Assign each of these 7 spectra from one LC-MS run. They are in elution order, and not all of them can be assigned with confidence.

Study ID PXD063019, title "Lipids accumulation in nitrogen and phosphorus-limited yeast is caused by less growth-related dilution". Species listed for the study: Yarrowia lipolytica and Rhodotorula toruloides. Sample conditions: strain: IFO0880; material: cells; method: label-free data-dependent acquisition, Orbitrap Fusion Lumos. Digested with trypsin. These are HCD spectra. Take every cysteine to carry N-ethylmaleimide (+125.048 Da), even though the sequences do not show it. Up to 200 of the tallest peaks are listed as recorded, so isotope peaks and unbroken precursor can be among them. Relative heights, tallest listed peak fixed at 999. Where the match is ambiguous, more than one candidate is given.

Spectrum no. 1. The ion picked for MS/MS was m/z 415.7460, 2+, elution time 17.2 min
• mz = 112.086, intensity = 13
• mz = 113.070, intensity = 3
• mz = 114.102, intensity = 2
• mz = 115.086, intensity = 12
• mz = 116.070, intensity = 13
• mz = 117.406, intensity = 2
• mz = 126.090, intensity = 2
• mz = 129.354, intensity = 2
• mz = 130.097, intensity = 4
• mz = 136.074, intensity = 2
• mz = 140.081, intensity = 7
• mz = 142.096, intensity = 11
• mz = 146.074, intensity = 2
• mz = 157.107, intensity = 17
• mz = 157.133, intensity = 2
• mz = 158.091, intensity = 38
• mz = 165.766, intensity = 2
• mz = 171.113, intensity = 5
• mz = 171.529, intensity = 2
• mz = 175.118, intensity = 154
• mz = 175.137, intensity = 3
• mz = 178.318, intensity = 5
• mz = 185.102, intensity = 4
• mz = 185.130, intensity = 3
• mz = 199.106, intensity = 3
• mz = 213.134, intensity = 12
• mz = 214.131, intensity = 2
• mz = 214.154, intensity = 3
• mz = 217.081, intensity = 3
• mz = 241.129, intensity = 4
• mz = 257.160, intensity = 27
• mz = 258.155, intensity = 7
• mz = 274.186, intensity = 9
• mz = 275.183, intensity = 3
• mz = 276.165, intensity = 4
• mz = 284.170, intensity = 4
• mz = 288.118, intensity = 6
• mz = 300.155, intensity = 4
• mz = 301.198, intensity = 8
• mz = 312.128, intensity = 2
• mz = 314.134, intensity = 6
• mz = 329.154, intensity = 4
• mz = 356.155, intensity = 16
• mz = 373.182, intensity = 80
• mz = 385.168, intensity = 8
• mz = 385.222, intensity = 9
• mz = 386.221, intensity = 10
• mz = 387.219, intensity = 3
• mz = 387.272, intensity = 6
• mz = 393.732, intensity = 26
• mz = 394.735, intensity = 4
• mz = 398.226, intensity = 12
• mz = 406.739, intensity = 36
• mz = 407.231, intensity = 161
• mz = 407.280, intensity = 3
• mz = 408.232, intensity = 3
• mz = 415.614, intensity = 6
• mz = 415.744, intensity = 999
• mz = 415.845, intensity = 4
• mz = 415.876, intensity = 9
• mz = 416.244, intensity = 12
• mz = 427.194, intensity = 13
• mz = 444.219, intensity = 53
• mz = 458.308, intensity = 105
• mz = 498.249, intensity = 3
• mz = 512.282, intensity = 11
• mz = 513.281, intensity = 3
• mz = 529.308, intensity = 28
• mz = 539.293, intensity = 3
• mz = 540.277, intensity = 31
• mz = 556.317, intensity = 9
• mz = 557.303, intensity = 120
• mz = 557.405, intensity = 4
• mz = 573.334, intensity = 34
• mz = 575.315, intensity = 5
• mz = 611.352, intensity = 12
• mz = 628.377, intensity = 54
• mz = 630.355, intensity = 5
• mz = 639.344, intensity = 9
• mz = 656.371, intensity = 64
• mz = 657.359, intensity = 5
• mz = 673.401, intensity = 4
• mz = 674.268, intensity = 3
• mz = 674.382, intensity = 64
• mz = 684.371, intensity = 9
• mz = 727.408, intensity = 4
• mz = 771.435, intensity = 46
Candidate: RTDALVR 98%
Order taken from the database: none
Annotated peaks: y1 at 175.118, y2 at 274.186, y3 at 387.272, y4 at 458.308, y5 at 573.334, y6 at 674.382, b2 at 258.155, b3 at 373.182, b4 at 444.219, b5 at 557.303, b6 at 656.371, y1-H2O at 157.107, y1-NH3 at 158.091, y2-NH3 at 257.160, y6-NH3 at 657.359, b2-NH3 at 241.129, b3-NH3 at 356.155, b4-NH3 at 427.194, b5-H2O at 539.293, b5-NH3 at 540.277, b6-NH3 at 639.344, a5 at 529.308, a6 at 628.377, parent-H2O²⁺ at 406.739, parent-NH3²⁺ at 407.231, parent²⁺ at 415.744, int AL-CO at 157.133, int AL at 185.130, int TD at 217.081, int TDA at 288.118, int DAL at 300.155, imm(R-NH3) at 112.086, parent²⁺ isotope at 416.244

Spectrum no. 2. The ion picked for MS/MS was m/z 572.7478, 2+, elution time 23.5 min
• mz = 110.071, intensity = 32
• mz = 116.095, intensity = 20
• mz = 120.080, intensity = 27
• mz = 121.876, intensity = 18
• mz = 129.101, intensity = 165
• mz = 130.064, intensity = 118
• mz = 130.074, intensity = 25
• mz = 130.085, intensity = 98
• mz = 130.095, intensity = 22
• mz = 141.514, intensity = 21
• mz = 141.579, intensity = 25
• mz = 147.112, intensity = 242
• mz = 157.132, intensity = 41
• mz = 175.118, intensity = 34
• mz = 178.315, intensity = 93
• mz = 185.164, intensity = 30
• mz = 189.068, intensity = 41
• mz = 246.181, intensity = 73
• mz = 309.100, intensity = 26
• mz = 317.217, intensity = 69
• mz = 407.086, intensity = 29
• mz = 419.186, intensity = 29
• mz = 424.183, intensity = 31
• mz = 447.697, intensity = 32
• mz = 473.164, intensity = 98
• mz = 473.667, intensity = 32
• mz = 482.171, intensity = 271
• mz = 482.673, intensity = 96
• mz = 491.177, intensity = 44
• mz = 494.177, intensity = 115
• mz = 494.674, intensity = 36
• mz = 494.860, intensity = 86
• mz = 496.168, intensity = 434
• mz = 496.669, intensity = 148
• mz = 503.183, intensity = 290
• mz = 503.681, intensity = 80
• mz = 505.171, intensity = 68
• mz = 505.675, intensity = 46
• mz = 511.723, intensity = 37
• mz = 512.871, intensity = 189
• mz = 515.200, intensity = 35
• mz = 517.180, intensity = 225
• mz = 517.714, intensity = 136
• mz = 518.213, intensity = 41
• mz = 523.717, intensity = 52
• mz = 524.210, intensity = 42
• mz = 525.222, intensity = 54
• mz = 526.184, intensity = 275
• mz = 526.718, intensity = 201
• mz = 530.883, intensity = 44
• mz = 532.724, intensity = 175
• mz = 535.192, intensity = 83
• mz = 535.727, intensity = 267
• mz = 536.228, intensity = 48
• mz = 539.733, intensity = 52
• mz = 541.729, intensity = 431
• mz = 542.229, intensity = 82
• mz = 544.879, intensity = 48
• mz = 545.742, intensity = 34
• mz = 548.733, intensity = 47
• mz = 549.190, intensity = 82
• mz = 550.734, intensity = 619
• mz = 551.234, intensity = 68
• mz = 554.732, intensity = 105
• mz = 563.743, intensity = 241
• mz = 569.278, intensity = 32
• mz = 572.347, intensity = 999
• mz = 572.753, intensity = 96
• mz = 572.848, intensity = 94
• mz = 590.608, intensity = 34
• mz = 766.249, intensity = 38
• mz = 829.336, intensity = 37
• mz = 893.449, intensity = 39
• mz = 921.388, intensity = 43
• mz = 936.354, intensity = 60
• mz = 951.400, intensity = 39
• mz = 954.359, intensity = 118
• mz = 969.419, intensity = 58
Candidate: not identified

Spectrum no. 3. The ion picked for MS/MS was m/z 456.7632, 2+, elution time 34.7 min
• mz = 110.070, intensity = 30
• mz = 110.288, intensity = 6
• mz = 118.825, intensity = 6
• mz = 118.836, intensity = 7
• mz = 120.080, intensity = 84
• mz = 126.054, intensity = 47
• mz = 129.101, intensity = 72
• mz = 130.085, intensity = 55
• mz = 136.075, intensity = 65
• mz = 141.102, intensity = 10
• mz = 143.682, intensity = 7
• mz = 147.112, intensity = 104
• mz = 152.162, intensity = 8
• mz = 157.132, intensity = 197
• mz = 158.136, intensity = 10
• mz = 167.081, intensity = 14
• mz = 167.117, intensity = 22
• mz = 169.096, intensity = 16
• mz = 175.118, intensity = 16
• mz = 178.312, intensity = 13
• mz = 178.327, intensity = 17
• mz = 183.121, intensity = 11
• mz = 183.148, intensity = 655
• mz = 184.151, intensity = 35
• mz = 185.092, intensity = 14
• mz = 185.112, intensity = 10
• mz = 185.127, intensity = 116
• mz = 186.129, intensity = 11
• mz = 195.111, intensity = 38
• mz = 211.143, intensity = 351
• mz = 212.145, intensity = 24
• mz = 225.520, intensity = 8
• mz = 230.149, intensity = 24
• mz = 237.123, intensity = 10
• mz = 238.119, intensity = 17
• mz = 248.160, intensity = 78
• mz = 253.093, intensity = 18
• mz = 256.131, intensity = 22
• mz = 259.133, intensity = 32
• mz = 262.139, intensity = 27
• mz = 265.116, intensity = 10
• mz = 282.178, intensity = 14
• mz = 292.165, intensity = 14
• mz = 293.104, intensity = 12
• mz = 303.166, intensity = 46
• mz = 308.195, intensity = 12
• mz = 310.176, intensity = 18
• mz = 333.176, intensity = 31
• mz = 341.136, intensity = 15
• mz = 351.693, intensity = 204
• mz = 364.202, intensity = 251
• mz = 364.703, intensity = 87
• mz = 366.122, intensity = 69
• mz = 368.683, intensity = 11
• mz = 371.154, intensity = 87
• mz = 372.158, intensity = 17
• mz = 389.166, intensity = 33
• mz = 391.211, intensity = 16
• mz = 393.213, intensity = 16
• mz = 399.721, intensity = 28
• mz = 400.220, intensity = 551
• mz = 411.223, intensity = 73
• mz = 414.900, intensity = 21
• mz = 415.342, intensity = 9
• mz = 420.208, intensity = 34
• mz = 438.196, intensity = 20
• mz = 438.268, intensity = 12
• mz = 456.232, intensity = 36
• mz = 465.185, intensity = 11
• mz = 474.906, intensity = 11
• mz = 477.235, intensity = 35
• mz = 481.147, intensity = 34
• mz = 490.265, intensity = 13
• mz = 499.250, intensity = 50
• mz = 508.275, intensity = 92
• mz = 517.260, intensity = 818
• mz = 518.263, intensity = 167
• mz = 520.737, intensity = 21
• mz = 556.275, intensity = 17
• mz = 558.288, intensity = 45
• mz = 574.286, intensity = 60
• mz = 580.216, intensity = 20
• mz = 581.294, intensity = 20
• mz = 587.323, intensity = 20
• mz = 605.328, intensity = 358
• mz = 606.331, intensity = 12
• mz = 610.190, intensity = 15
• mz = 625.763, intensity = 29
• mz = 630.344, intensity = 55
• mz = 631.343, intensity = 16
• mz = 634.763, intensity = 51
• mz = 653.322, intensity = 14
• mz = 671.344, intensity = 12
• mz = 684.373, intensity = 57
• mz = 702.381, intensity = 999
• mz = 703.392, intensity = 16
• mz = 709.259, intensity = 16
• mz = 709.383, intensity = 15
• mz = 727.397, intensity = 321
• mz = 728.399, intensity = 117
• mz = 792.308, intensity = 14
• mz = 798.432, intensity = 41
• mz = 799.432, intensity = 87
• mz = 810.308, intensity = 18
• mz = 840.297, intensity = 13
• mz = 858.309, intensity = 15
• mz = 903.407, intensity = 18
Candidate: LPPPPTYK 99%
Order taken from the database: none
Annotated peaks: y1 at 147.112, y2 at 310.176, y3 at 411.223, y4 at 508.275, y5 at 605.328, y5²⁺ at 303.166, y6 at 702.381, y6²⁺ at 351.693, y7 at 799.432, y7²⁺ at 400.220, b2 at 211.143, b3 at 308.195, y1-H2O at 129.101, y1-NH3 at 130.085, y2-H2O at 292.165, y3-H2O at 393.213, y4-H2O at 490.265, y5-H2O at 587.323, y6-H2O at 684.373, y7-H2O²⁺ at 391.211, a2 at 183.148, int PP-CO at 167.117, int PP at 195.111, int TY-CO at 237.123, int TY at 265.116, int PPPTY at 556.275, imm(Y) at 136.075, a2 isotope at 184.151, b2 isotope at 212.145, y5 isotope at 606.331
Apparently also in the isolation window: IAPLPSADK/2 at m/z 456.26, with b2 at 185.127, y2 at 262.139, b3 at 282.178, y3 at 333.176, y4 at 420.208, y5 at 517.260, y6 at 630.344, y7 at 727.397, y8 at 798.432

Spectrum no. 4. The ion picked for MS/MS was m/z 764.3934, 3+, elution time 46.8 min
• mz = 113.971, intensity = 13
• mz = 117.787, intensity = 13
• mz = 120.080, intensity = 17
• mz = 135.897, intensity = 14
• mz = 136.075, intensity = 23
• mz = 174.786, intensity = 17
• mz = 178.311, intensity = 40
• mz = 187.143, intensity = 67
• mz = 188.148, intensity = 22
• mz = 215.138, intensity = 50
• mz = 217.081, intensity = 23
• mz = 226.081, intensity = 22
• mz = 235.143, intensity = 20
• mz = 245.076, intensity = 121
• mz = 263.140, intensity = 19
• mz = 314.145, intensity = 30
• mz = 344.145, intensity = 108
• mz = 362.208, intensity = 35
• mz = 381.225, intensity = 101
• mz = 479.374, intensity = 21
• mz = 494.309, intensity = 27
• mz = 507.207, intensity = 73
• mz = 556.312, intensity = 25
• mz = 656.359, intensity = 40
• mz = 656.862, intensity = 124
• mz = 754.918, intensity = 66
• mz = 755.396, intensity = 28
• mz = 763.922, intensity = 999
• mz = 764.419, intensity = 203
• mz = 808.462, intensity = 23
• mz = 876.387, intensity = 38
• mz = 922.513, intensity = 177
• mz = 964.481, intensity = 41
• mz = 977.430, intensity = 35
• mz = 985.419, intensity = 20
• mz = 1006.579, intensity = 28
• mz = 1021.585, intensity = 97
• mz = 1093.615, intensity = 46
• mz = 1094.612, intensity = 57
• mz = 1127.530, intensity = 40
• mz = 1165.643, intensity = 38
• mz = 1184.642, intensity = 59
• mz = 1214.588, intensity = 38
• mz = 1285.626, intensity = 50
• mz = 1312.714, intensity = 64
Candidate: none found

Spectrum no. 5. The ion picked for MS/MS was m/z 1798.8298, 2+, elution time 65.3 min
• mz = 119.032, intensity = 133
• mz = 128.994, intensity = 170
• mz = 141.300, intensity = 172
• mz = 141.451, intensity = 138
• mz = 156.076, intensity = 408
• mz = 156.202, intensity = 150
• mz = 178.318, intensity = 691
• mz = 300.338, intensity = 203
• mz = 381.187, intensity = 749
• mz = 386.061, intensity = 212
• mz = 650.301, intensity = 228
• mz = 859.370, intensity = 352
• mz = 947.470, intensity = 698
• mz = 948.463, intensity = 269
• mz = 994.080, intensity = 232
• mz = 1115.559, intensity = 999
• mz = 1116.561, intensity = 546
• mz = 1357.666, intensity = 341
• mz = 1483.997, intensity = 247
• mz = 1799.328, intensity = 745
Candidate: QYGAQWAAYVQQQQMMAQQGGQPAPAGAAAQPQH 60%
Annotated peaks: y1 at 156.076, y3 at 381.187, y10 at 947.470, y12 at 1115.559, y15 at 1357.666, b8-NH3 at 859.370, y12 isotope at 1116.561

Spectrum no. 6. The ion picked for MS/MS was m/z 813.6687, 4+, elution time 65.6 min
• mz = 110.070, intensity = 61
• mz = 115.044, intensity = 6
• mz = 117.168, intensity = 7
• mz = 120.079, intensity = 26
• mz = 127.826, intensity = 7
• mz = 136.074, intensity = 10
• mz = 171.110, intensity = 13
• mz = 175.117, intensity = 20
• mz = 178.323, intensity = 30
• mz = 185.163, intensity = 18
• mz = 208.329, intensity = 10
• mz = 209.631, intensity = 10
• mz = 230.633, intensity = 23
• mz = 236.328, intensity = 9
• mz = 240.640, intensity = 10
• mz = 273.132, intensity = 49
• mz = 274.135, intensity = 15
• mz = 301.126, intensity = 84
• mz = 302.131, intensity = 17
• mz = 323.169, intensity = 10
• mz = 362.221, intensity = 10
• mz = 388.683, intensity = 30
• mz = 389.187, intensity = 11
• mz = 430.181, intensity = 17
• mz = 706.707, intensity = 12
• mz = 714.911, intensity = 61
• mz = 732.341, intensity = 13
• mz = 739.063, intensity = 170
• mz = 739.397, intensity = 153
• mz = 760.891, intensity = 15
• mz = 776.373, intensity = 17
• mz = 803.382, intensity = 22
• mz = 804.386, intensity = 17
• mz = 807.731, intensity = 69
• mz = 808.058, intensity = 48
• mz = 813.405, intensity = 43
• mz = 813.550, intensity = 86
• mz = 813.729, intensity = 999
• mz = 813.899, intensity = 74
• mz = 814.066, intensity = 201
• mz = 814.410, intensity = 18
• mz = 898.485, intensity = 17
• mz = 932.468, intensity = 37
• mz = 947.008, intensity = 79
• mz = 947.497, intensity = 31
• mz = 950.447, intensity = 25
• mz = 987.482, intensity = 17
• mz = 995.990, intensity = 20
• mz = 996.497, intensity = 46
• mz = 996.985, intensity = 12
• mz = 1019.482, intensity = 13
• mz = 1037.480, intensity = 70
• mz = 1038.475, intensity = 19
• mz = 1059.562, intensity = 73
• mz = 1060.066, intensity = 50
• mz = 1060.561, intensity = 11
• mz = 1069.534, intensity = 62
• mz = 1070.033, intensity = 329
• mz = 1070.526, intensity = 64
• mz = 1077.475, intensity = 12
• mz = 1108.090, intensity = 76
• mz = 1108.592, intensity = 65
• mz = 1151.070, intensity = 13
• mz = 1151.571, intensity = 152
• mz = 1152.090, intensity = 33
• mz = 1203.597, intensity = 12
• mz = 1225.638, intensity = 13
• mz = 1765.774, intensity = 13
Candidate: RMSGTAQAFSPPQPSSSLVSSPLRDEIHLR 90%
Order taken from the database: R1-Q7, P12-Q13, S15-L29
Annotated peaks: y1 at 175.117, y16²⁺ at 898.485, y17²⁺ at 947.008, y19²⁺ at 1059.562, y19³⁺ at 706.707, y20²⁺ at 1108.090, y20³⁺ at 739.063, b7 at 732.341, b8 at 803.382, b9 at 950.447, b10 at 1037.480, b10-H2O at 1019.482, int PPQ at 323.169, imm(H) at 110.070, imm(F) at 120.079, y20³⁺ isotope at 739.397, b8 isotope at 804.386, b10 isotope at 1038.475, y19²⁺ isotope at 1060.066, y19²⁺ 2nd isotope at 1060.561, y20²⁺ isotope at 1108.592

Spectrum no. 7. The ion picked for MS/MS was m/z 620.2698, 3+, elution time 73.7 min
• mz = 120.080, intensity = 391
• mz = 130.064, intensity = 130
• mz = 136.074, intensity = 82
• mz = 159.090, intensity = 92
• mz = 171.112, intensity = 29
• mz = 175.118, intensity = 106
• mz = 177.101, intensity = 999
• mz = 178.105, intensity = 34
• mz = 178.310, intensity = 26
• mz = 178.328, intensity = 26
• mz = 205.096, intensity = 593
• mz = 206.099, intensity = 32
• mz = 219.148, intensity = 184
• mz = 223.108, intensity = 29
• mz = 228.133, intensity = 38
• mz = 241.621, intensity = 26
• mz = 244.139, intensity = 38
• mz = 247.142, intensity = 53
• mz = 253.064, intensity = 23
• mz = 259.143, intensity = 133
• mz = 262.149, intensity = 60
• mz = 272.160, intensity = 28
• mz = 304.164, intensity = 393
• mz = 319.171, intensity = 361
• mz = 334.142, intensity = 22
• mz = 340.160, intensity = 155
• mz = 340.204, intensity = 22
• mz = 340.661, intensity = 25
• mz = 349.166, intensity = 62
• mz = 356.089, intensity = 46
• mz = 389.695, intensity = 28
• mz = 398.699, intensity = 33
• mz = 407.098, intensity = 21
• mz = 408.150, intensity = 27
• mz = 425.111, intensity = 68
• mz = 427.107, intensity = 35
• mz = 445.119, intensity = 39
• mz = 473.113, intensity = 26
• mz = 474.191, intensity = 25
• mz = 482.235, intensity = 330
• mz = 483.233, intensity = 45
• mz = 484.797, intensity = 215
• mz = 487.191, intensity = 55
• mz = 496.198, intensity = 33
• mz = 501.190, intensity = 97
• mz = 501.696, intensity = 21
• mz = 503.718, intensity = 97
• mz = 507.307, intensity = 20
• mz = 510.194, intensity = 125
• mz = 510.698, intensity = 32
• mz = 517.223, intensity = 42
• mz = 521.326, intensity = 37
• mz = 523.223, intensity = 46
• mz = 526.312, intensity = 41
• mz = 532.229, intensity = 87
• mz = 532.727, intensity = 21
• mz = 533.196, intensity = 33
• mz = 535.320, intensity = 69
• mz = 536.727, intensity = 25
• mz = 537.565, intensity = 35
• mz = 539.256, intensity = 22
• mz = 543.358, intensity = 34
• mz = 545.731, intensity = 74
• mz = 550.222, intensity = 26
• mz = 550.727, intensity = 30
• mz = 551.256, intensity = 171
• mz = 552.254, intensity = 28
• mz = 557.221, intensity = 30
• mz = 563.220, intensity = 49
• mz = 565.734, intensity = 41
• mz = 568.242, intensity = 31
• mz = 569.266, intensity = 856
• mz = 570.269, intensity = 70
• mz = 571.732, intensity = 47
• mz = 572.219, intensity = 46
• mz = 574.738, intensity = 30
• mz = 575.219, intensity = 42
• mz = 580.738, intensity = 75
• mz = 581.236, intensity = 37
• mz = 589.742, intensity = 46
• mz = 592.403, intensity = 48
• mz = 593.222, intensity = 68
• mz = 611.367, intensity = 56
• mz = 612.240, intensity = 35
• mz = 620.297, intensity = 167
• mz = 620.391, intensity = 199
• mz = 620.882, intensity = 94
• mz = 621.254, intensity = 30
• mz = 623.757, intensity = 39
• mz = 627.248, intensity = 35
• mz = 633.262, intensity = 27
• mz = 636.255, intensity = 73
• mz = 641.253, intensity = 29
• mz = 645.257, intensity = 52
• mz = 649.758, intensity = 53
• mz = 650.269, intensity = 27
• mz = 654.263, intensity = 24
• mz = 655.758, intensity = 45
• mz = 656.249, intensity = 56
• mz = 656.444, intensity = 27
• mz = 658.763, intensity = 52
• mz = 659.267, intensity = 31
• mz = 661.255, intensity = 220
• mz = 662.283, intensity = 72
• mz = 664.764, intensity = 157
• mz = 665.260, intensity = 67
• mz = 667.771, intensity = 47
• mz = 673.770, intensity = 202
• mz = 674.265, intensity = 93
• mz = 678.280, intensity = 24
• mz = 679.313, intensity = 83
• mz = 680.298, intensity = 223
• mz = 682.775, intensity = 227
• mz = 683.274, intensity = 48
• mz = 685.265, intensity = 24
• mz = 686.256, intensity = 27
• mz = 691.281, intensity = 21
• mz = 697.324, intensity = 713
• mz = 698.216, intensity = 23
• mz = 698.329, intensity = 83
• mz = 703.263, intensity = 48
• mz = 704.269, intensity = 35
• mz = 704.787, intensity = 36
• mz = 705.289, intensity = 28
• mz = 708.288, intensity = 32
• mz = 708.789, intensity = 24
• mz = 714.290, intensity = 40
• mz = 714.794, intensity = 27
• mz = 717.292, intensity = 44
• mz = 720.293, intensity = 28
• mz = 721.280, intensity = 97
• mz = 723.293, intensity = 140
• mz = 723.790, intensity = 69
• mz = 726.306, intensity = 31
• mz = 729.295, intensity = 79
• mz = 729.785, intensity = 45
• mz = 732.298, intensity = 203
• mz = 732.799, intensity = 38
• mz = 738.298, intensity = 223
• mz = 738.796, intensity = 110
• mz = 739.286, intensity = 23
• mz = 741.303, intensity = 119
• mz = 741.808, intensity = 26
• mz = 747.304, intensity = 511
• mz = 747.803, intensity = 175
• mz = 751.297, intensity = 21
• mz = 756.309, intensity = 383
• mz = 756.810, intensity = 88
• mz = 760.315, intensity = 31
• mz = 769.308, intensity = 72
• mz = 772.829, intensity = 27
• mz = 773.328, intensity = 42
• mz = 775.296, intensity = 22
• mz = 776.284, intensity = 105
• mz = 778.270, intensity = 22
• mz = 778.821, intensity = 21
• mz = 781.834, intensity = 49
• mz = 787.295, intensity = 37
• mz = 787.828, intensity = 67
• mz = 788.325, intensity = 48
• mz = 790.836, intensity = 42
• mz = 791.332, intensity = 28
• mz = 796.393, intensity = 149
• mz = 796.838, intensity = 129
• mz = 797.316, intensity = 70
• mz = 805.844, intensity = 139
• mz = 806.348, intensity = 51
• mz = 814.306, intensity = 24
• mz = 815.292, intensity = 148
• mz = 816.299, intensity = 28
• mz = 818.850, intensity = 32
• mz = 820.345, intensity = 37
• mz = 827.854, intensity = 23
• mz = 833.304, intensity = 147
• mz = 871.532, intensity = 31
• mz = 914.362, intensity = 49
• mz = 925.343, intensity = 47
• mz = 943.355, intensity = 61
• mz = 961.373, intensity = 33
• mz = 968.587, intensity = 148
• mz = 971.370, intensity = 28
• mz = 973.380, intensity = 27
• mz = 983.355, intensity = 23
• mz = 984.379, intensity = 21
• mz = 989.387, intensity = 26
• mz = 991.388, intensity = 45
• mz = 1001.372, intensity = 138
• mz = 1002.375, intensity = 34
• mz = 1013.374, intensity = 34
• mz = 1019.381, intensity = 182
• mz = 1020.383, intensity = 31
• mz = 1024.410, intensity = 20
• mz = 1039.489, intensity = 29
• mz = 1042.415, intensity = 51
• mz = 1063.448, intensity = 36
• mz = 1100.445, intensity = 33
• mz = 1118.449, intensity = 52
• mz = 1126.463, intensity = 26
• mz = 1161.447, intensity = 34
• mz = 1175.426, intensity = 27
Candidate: unassigned